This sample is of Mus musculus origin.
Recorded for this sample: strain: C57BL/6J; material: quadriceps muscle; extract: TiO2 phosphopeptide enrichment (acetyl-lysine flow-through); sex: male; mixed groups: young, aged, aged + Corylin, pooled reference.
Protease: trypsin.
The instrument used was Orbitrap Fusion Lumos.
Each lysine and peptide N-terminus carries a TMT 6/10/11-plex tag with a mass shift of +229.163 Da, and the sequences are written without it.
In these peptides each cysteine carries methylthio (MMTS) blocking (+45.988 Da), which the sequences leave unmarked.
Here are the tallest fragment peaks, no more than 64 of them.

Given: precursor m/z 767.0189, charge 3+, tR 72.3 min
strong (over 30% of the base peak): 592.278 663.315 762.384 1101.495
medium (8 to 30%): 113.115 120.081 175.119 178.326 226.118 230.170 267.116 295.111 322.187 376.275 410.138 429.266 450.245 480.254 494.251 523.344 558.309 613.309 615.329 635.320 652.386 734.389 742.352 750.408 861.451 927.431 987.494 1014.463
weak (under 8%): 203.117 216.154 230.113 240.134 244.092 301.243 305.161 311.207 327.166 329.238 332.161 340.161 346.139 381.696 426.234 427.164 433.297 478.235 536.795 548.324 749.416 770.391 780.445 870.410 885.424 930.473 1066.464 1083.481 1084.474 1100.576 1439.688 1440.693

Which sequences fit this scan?
VCNAVVS(ph)GLSSGQEYQFR (confidence 0.99)

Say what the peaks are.
imm(F) at 120.081, y1 at 175.119, intact tag at 230.170, a1 at 301.243, y2-NH3 at 305.161, y2 at 322.187, b1 at 329.238, y3 at 450.245, b2 at 478.235, b3 at 592.278, y4 at 613.309, a4 at 635.320, b4 at 663.315, a5 at 734.389, y5 at 742.352, b5 at 762.384, b6 at 861.451, y6 at 870.410, y7 at 927.431, b7-H3PO4 at 930.473, b8-H3PO4 at 987.494, y8 at 1014.463, y9-H2O at 1083.481, y9-NH3 at 1084.474, b9-H3PO4 at 1100.576, y9 at 1101.495, y13-H3PO4 at 1439.688, y13-H3PO4 isotope at 1440.693

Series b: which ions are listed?
b1, b2, b3, b4, b5 and b6.

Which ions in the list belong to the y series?
y1, y2, y3, y4, y5, y6, y7, y8 and y9.

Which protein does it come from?
Titin (Ttn, A2ASS6), residues 26056 to 26073.